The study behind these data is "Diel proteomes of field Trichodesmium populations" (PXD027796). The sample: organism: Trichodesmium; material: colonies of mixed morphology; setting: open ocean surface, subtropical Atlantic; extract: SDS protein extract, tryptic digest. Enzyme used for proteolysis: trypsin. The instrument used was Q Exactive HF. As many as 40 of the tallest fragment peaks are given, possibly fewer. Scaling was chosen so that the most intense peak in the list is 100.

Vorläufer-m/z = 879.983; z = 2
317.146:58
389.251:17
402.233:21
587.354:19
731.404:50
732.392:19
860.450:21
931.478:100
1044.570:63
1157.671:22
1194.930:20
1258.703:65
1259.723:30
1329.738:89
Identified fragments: b4 317.146 | y3 389.251 | y7 731.404 | y8 860.450 | y9 931.478 | y10 1044.570 | y12 1258.703 | y13 1329.738
Top candidate: STAGIATLLAEGIGDTIR - 0.99
PTMs: none
Calculated mass: 1757.9523 Da
Explained intensity: 78%
Cleavages seen: 8 of 17
Precursor neutral mass: 1757.951 Da